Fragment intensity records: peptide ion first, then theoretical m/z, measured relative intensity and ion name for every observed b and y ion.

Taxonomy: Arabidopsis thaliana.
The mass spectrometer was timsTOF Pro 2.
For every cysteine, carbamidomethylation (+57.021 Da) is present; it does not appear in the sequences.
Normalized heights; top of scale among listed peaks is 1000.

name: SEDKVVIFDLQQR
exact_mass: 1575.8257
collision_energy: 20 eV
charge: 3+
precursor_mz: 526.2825
mz_array: [330.177, 332.109, 403.711, 431.236, 460.253, 517.264, 544.320, 559.272, 658.341, 659.347, 680.883, 771.425, 806.416, 919.500, 1033.520]
intensity_array: [120, 708, 817, 634, 497, 526, 646, 691, 537, 1000, 486, 469, 229, 206, 332]
annotation: ["y(5)++", "b(3)", "y(6)++", "y(3)", "y(7)++", "b(9)++", "y(4)", "b(5)", "b(6)", "y(5)", "y(11)++", "b(7)", "y(6)", "y(7)", "b(9)"]

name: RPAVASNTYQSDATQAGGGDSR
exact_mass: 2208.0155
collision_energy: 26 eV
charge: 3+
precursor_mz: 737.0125
mz_array: [434.199, 480.749, 517.729, 548.242, 582.336, 588.294, 619.279, 625.274, 645.807, 696.379, 731.850, 747.338, 795.879, 797.426, 831.398, 848.386, 919.423, 960.490, 1034.450, 1088.548, 1121.482, 1361.644, 1412.604]
intensity_array: [479, 868, 1000, 802, 617, 539, 856, 443, 473, 437, 623, 695, 449, 557, 712, 443, 671, 287, 581, 222, 126, 509, 317]
annotation: ["y(4)", "b(9)++", "y(11)++", "y(6)", "b(6)", "b(11)++", "y(7)", "y(13)++", "b(12)++", "b(7)", "b(14)++", "y(8)", "b(15)++", "b(8)", "b(16)++", "y(9)", "y(10)", "b(9)", "y(11)", "b(10)", "y(12)", "b(13)", "y(14)"]

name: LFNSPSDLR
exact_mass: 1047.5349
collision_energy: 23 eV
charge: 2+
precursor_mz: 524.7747
mz_array: [261.160, 288.203, 462.235, 490.262, 587.315, 646.320, 674.347, 788.390, 935.458]
intensity_array: [382, 382, 656, 336, 305, 197, 448, 1000, 208]
annotation: ["b(2)", "y(2)", "b(4)", "y(4)", "y(5)", "b(6)", "y(6)", "y(7)", "y(8)"]

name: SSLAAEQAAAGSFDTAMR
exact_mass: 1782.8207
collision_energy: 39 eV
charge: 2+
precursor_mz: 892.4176
mz_array: [288.155, 306.159, 377.197, 430.230, 478.244, 559.272, 593.271, 687.331, 740.340, 758.368, 827.372, 829.405, 884.393, 900.442, 955.430, 957.464, 1026.467, 1097.504, 1225.563, 1306.591, 1354.606, 1425.643, 1496.680]
intensity_array: [516, 1000, 528, 403, 440, 566, 358, 403, 358, 723, 371, 912, 761, 377, 912, 57, 799, 296, 371, 465, 377, 541, 528]
annotation: ["b(3)", "y(2)", "y(3)", "b(5)", "y(4)", "b(6)", "y(5)", "b(7)", "y(6)", "b(8)", "y(7)", "b(9)", "y(8)", "b(10)", "y(9)", "b(11)", "y(10)", "y(11)", "y(12)", "b(14)", "y(13)", "y(14)", "y(15)"]

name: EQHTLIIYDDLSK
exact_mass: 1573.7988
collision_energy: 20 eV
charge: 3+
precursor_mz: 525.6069
mz_array: [370.677, 427.219, 462.256, 577.283, 609.299, 722.383, 723.385, 740.346, 835.467, 853.430]
intensity_array: [1000, 979, 608, 734, 518, 686, 399, 790, 308, 482]
annotation: ["y(6)++", "y(7)++", "y(4)", "y(5)", "b(5)", "b(6)", "y(12)++", "y(6)", "b(7)", "y(7)"]

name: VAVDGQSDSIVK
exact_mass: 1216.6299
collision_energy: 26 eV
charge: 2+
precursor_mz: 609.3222
mz_array: [385.208, 648.356, 776.415, 833.436, 948.463, 1047.532, 1118.569]
intensity_array: [1000, 547, 920, 720, 547, 827, 827]
annotation: ["b(4)", "y(6)", "y(7)", "y(8)", "y(9)", "y(10)", "y(11)"]

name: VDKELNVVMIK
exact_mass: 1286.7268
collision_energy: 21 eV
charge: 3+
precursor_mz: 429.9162
mz_array: [260.197, 391.237, 472.240, 490.306, 537.323, 585.324, 589.374, 594.836, 699.367, 703.417, 798.436, 897.504, 945.544]
intensity_array: [342, 634, 667, 1000, 732, 602, 902, 642, 935, 504, 593, 512, 610]
annotation: ["y(2)", "y(3)", "b(4)", "y(4)", "y(9)++", "b(5)", "y(5)", "y(10)++", "b(6)", "y(6)", "b(7)", "b(8)", "y(8)"]

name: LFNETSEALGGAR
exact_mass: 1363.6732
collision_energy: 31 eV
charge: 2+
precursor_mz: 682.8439
mz_array: [360.199, 375.203, 473.283, 504.245, 544.320, 605.293, 673.363, 692.325, 760.395, 861.442, 990.485, 1104.528, 1251.596]
intensity_array: [84, 316, 632, 484, 716, 368, 458, 264, 929, 1000, 645, 310, 361]
annotation: ["y(4)", "b(3)", "y(5)", "b(4)", "y(6)", "b(5)", "y(7)", "b(6)", "y(8)", "y(9)", "y(10)", "y(11)", "y(12)"]

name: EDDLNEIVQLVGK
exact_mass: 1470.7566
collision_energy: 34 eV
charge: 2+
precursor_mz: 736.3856
mz_array: [303.203, 416.287, 544.345, 587.231, 643.414, 716.273, 756.498, 885.540, 999.583, 1342.721]
intensity_array: [903, 1000, 521, 174, 771, 625, 979, 535, 472, 306]
annotation: ["y(3)", "y(4)", "y(5)", "b(5)", "y(6)", "b(6)", "y(7)", "y(8)", "y(9)", "y(12)"]

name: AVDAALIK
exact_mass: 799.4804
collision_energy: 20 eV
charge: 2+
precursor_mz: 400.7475
mz_array: [286.140, 373.281, 444.318, 515.355, 541.298, 630.382, 729.451]
intensity_array: [426, 373, 873, 438, 364, 1000, 307]
annotation: ["b(3)", "y(3)", "y(4)", "y(5)", "b(6)", "y(6)", "y(7)"]